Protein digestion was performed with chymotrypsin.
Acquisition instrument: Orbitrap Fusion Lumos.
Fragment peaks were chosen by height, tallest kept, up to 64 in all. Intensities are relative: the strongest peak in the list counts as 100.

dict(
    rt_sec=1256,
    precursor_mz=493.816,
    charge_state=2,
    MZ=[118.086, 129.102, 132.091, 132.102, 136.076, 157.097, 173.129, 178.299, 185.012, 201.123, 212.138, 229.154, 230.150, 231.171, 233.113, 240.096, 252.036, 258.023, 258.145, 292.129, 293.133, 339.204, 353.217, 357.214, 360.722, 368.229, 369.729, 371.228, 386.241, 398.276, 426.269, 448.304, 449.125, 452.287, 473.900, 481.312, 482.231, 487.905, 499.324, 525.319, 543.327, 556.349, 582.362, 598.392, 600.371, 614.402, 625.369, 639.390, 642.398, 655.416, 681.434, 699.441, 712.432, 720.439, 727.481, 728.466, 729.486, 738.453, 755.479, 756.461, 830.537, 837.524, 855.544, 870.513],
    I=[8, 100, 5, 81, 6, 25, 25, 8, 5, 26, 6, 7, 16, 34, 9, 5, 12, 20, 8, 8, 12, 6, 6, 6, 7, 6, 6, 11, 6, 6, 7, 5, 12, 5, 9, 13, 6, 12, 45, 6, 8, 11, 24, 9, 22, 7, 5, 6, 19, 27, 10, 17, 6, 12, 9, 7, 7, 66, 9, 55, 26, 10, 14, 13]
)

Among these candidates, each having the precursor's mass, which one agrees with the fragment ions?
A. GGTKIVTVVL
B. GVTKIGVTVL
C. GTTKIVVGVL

Candidate B.

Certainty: secure
Assigned peaks: a(2) = 129.102 | y(1) = 132.102 | b(2) = 157.097 | int(VT-CO) = 173.129 | int(VT) = 201.123 | a(3) = 230.150 | y(2) = 231.171 | b(3) = 258.145 | int(GVTV) = 357.214 | b(4)-H2O = 368.229 | b(8)-H2O++ = 369.729 | int(IGVT) = 371.228 | b(4) = 386.241 | int(KIGV) = 398.276 | b(5)-H2O = 481.312 | b(5) = 499.324 | b(6) = 556.349 | b(7) = 655.416 | a(8) = 728.466 | y(7) = 729.486 | b(8)-H2O = 738.453 | b(8) = 756.461 | y(8) = 830.537 | b(9)-H2O = 837.524